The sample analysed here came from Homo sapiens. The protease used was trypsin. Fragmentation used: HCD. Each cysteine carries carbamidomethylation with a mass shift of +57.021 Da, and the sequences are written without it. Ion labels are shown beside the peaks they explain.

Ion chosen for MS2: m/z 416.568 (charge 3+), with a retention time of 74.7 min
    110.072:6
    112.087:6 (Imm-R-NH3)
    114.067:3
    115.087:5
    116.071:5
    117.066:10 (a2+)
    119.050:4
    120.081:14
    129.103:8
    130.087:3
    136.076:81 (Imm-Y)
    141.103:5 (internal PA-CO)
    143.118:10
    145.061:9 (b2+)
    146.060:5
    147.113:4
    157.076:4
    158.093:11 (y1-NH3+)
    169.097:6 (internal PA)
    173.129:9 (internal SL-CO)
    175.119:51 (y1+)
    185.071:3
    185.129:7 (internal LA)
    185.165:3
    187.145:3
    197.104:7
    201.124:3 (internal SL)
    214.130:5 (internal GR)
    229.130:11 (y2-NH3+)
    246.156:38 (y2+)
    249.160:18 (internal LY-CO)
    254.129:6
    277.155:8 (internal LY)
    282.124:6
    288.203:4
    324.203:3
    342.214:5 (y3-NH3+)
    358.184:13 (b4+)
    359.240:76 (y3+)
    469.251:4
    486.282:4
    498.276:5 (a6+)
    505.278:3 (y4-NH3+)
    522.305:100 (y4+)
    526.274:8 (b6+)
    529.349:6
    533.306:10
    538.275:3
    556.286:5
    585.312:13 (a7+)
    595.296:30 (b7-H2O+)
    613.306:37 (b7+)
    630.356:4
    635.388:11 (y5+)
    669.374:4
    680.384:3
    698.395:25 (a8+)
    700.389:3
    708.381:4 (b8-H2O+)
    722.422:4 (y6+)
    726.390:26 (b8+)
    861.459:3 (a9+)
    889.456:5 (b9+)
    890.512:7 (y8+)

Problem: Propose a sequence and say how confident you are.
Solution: {"GSGRPASLYLAR": 0.99}

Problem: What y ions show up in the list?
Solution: y1, y2, y3, y4, y5, y6 and y8.

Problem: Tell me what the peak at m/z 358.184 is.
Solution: m/z 358.184 corresponds to b4+, i.e. the first 4 residues (GSGR), charge 1+.